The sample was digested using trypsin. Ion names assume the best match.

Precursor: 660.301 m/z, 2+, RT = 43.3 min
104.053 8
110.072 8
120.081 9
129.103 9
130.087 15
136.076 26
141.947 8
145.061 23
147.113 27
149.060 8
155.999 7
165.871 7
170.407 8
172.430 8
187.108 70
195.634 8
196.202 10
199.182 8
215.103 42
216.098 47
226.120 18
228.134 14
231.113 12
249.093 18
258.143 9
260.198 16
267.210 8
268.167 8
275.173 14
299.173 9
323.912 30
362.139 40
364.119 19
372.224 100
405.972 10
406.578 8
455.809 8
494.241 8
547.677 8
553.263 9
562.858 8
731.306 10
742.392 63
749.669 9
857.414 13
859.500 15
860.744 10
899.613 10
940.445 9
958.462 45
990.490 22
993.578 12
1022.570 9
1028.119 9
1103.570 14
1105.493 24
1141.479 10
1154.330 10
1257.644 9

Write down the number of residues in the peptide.
The peptide is 11 residues long.

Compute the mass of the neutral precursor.
Using (m/z − 1.00728) × 2, the mass is 1318.587 Da.

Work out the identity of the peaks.
147.113: y1
275.173: y2
372.224: y3
742.392: y6
857.414: y7
958.462: y8
1105.493: y9
553.263: y9(2+)
215.103: b2
362.139: b3
129.103: y1-H2O
130.087: y1-NH3
258.143: y2-NH3
940.445: y8-H2O
187.108: a2
226.120: PQ internal
249.093: M[Oxidation]T internal
364.119: M[Oxidation]TD internal
104.053: M immonium

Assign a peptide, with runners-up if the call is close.
DVM[Oxidation]TDPSWPQK
Probability correct: 99%

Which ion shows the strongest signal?
The identity of the m/z 372.224 peak is y3: the last 3 residues (PQK), charge 1+.

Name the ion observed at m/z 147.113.
The ion y1 gives the peak at m/z 147.113; it corresponds to the last residue (K), charge 1+.